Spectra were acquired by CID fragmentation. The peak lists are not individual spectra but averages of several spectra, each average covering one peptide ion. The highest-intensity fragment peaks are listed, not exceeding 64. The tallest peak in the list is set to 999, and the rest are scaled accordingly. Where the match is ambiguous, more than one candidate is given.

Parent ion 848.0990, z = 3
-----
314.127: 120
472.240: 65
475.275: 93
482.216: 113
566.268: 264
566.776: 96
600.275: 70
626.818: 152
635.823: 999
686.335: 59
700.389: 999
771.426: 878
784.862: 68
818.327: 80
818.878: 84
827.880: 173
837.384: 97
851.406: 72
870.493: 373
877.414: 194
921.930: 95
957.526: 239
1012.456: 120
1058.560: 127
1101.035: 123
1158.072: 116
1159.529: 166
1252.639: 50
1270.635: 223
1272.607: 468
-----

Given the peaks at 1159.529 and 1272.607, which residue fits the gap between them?
The gap is 113.078, which matches leucine or isoleucine (L/I), residue mass 113.084.

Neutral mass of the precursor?
Evaluating 3 × (m/z − 1.00728) gives 2541.275 Da.

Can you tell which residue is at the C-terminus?
Lysine, symbol K.

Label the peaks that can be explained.
635.823 y13++; 700.389 y7; 771.426 y8; 1272.607 b10; 870.493 y9; 957.526 y10; 1270.635 y13; 877.414 b15-H2O++; 827.880 b14-H2O++; 1159.529 b9; 626.818 y13-H2O++; 1058.560 y11; 1101.035 y20++; 314.127 internal PDT; 1012.456 b8; 921.930 b16++; 475.275 y5; 600.275 b5; 784.862 b13-NH3++; 1252.639 y13-H2O

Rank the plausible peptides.
  DLLEEFQHFLPDTSVAPQAVASK: 99%

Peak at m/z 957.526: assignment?
m/z 957.526 is assigned as y10, that is, the last 10 residues (SVAPQAVASK), charge 1+.